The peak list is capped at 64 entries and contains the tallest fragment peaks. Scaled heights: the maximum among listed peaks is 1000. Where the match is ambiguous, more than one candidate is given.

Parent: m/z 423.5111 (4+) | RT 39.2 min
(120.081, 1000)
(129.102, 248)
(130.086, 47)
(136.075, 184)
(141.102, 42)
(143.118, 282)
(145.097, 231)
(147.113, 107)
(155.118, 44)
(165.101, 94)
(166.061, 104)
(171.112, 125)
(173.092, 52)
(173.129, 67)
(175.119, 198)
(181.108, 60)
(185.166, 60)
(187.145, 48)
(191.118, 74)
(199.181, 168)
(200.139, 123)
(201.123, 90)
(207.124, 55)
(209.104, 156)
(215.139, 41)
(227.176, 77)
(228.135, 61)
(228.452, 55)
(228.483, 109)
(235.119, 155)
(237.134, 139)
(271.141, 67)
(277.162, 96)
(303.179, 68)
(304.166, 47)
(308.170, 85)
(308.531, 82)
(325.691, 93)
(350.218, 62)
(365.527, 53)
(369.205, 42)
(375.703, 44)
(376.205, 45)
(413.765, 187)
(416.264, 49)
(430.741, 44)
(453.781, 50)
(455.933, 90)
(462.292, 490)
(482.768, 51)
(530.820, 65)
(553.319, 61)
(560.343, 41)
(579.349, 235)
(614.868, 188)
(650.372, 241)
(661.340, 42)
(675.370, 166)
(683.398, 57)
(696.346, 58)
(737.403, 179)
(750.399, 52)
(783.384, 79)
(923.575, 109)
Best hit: ILVHAPHPPLSVVRR
Confidence: 99%
PTMs: none; Formula: C78H131N25O17; Bond coverage: 8 of 14; Protein: Ras GTPase-activating-like protein IQGAP3 (IQGAP3, Q86VI3); Position in protein: 842-856
Fragment assignments: {"y1": 175.119, "y7^2+": 413.765, "y8": 923.575, "y8^2+": 462.292, "y8^3+": 308.531, "y9^2+": 530.820, "y10^2+": 579.349, "y11^2+": 614.868, "y12^2+": 683.398, "y12^3+": 455.933, "b2": 227.176, "y8-NH3^2+": 453.781, "a2": 199.181, "internal VHA": 308.170, "internal LVH": 350.218}

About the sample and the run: Sample: Homo sapiens. Pull-down of endogenously NeonGreen-tagged DNA polymerase theta (Polθ) from nuclear extracts of HEK-293T knock-in cells to identify its binding partners, compared with the same beads incubated in extracts of untagged parental HEK cells. The study addresses how Polθ repairs DNA double-strand breaks in mitosis and interacts with homologous recombination proteins; three independent experiments were analysed. Experimental condition: strain: HEK-293T; material: nuclear extract; extract: mNeonGreen-Trap immunoprecipitation. Digestion: trypsin. Spectra were acquired by HCD fragmentation; the instrument was Orbitrap Exploris 480.